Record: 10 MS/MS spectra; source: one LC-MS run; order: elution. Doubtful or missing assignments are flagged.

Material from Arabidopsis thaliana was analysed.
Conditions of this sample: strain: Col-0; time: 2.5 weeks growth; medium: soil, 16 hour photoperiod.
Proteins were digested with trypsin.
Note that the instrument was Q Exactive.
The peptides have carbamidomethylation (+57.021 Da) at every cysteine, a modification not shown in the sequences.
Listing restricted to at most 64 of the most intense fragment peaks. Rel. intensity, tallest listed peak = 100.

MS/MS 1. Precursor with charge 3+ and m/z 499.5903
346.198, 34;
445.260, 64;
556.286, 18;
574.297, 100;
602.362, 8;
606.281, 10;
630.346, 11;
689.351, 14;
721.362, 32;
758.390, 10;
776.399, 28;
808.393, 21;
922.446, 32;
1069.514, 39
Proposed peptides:
1. AVEKFNSFEVNGR	99%
Annotated peaks: 445.260 (y4+) | 556.286 (y5-H2O+) | 574.297 (y5+) | 689.351 (b6+) | 721.362 (y6+) | 758.390 (b7-H2O+) | 776.399 (b7+) | 808.393 (y7+) | 922.446 (y8+) | 1069.514 (y9+)

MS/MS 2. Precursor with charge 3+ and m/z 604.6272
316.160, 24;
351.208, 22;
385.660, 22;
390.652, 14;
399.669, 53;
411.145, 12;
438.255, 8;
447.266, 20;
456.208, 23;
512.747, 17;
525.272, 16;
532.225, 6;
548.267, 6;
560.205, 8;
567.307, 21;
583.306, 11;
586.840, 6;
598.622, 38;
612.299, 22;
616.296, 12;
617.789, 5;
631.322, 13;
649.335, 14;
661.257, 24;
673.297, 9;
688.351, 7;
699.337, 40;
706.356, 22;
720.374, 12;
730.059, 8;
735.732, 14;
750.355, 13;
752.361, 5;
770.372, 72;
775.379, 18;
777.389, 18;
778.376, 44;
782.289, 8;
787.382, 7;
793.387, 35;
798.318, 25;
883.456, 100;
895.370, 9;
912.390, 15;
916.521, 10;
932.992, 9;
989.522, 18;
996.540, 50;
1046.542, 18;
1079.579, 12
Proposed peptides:
1. QQGDYSHILASSSSFGK	99%
Annotated peaks: 351.208 (y3+) | 399.669 (b7-H2O++) | 456.208 (b8-H2O++) | 512.747 (b9-H2O++) | 525.272 (y5+) | 548.267 (b10-H2O++) | 567.307 (y11++) | 598.622 (parent-H2O+++) | 612.299 (y6+) | 661.257 (b6-H2O+) | 699.337 (y7+) | 752.361 (y8-H2O+) | 770.372 (y8+) | 778.376 (y15++) | 798.318 (b7-H2O+) | 883.456 (y9+) | 912.390 (b8-NH3+) | 996.540 (y10+)

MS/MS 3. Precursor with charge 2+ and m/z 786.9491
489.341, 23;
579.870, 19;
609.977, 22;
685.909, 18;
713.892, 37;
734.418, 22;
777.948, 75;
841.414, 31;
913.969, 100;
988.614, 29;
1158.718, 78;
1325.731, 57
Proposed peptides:
1. SPTEGLKELEKLTK	90%
Annotated peaks: 489.341 (y4+) | 579.870 (y10++) | 685.909 (y12-H2O++) | 713.892 (b13++) | 734.418 (y13-H2O++) | 777.948 (parent-H2O++) | 988.614 (y8+) | 1158.718 (y10+) | 1325.731 (b12+)

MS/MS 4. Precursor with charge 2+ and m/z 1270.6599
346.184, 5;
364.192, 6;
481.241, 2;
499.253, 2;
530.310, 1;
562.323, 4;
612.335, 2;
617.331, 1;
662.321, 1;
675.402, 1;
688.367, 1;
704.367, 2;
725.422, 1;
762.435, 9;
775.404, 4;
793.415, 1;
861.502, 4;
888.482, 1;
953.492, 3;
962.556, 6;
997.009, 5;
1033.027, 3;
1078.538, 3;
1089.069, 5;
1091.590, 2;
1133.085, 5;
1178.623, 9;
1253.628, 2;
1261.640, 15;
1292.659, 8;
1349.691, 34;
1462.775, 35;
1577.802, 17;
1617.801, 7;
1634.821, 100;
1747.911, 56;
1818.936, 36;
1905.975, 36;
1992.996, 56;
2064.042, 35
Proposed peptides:
1. LYSIASSALGDLGNSETVSLCVKR	99%
Annotated peaks: 364.192 (b3+) | 562.323 (y4+) | 617.331 (b6-H2O+) | 675.402 (y5+) | 704.367 (b7-H2O+) | 762.435 (y6+) | 775.404 (b8-H2O+) | 793.415 (b8+) | 861.502 (y7+) | 888.482 (b9-H2O+) | 953.492 (y18++) | 962.556 (y8+) | 997.009 (y19++) | 1078.538 (b11+) | 1089.069 (y21++) | 1091.590 (y9+) | 1178.623 (y10+) | 1261.640 (parent-H2O++) | 1292.659 (y11+) | 1349.691 (y12+) | 1462.775 (y13+) | 1577.802 (y14+) | 1617.801 (y15-NH3+) | 1634.821 (y15+) | 1747.911 (y16+) | 1818.936 (y17+) | 1905.975 (y18+) | 1992.996 (y19+) | 2064.042 (y20+)

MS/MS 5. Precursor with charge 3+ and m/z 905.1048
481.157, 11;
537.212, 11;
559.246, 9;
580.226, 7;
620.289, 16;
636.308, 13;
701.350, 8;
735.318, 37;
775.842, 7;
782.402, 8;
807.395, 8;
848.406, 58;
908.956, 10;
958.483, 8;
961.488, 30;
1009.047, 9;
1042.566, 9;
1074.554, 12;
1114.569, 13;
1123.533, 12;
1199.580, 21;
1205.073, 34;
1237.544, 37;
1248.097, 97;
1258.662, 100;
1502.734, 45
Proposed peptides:
1. AFSYDDVVWKEDPSLILDTQDKE	90%
Annotated peaks: 481.157 (int SYDD) | 620.289 (y5+) | 735.318 (y6+) | 807.395 (y14-NH3++) | 848.406 (y7+) | 908.956 (y15++) | 958.483 (y16++) | 961.488 (y8+) | 1074.554 (y9+) | 1248.097 (y21++) | 1258.662 (y11+) | 1502.734 (y13+)

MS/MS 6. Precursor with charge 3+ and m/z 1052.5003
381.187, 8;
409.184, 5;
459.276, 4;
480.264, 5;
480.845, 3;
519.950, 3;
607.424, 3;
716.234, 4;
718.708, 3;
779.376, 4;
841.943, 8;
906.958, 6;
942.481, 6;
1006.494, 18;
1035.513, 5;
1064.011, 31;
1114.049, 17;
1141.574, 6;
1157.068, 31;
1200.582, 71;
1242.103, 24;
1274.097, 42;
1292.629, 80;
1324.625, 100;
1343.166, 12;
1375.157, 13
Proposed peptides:
1. GFGFVTM[Oxidation]SSVDEAETAVEKFNRYDLNGR	90%
Annotated peaks: 409.184 (b4+) | 459.276 (y4+) | 779.376 (b8-CH4SO+) | 841.943 (y14++) | 1006.494 (y17++) | 1064.011 (y18++) | 1157.068 (y20++) | 1200.582 (y21++) | 1242.103 (y22-CH4SO++) | 1274.097 (y22++) | 1292.629 (y23-CH4SO++) | 1324.625 (y23++)

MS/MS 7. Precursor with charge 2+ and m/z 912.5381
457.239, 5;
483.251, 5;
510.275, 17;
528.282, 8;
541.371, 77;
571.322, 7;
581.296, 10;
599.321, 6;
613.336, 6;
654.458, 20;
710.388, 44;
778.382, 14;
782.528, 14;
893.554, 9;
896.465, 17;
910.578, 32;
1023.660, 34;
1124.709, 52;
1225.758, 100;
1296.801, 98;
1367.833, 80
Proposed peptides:
1. SALGQAATTLQQLPALIK	99%
Annotated peaks: 457.239 (b5+) | 510.275 (b6-H2O+) | 528.282 (b6+) | 541.371 (y5+) | 571.322 (a7+) | 599.321 (b7+) | 654.458 (y6+) | 782.528 (y7+) | 893.554 (y8-NH3+) | 910.578 (y8+) | 1023.660 (y9+) | 1124.709 (y10+) | 1225.758 (y11+) | 1296.801 (y12+) | 1367.833 (y13+)

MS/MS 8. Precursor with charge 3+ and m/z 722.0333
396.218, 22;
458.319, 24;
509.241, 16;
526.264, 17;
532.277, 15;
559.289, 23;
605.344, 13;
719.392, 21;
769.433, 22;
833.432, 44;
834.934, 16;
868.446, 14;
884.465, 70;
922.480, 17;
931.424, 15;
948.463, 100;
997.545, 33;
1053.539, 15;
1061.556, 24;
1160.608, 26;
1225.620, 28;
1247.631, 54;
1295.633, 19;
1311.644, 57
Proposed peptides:
1. SVGGLYYLSYLDNNM[Oxidation]LLGR	90%
Annotated peaks: 559.289 (b6-H2O+) | 605.344 (y5+) | 719.392 (y6+) | 769.433 (y7-CH4SO+) | 833.432 (y7+) | 884.465 (y8-CH4SO+) | 922.480 (b9-H2O+) | 931.424 (y8-NH3+) | 948.463 (y8+) | 997.545 (y9-CH4SO+) | 1061.556 (y9+) | 1160.608 (y10-CH4SO+) | 1311.644 (y11+)

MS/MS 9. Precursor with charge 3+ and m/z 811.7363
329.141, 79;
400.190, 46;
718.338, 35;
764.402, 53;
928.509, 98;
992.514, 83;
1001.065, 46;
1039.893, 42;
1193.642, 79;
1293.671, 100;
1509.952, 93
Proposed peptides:
1. [Acetyl]-ATGGAAADLEDVQTVDLM[Oxidation]SELLR	60%
Annotated peaks: 329.141 (b4+) | 400.190 (b5+) | 764.402 (y6+) | 928.509 (y8-CH4SO+) | 992.514 (y8+)

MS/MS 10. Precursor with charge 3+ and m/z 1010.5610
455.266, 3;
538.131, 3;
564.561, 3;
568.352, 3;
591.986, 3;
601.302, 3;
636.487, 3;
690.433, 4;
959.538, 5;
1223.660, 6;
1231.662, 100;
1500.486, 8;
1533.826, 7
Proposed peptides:
1. LIGQGVPQDFLVSAAVAEFKGPDIFGVVR	60%
Annotated peaks: 568.352 (b6+) | 601.302 (int PQDFL) | 690.433 (y6+) | 959.538 (y9+) | 1231.662 (y23++) | 1533.826 (y14+)